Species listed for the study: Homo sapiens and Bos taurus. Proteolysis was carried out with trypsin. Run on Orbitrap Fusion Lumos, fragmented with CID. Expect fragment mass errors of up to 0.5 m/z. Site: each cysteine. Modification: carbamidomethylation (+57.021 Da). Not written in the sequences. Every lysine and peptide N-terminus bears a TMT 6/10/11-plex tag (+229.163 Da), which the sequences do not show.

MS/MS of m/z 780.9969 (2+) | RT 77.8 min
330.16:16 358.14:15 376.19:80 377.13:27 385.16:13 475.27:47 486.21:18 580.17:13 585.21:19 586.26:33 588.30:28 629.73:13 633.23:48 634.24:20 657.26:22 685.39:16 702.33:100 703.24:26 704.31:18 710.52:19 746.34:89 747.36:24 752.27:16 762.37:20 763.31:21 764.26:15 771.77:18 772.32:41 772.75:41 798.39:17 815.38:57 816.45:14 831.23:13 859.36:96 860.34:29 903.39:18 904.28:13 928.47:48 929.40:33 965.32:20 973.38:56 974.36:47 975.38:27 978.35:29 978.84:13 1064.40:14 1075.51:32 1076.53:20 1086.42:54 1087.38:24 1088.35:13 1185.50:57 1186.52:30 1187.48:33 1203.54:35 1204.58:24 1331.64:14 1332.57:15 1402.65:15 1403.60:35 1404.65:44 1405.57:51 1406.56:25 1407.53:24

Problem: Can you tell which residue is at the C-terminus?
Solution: Lysine, K.

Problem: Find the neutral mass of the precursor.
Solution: 1559.979 Da, where the mass equals 2 times (m/z − 1.00728).

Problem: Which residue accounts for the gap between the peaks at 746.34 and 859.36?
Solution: The gap amounts to 113.02; the matching residue is leucine or isoleucine (L/I) at residue mass 113.08.

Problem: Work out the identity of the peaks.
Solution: 376.19 y1, 475.27 y2, 588.30 y3, 702.33 y4, 815.38 y5, 928.47 y6, 1075.51 y7, 1203.54 y8, 486.21 b2, 633.23 b3, 746.34 b4, 859.36 b5, 973.38 b6, 1086.42 b7, 1185.50 b8, 798.39 y5-NH3, 330.16 a1, 358.14 b1 or y1-H2O, 772.32 precursor-H2O^2, 377.13 y1+i, 634.24 b3+i, 703.24 y4+i, 747.36 b4+i, 816.45 y5+i, 860.34 b5+i, 929.40 y6+i, 1076.53 y7+i, 1087.38 b7+i, 1186.52 b8+i, 1204.58 y8+i

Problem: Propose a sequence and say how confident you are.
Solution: {"QQFLINLVK": 0.99}

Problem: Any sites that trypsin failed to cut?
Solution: No missed cleavages.

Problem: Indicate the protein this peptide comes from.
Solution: Alpha-fetoprotein (AFP, Q3SZ57, Bos taurus), residues 551 to 559.

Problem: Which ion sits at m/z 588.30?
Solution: m/z 588.30 corresponds to y3, i.e. the last 3 residues (LVK), charge 1+.

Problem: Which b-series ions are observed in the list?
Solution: b2, b3, b4, b5, b6, b7 and b8.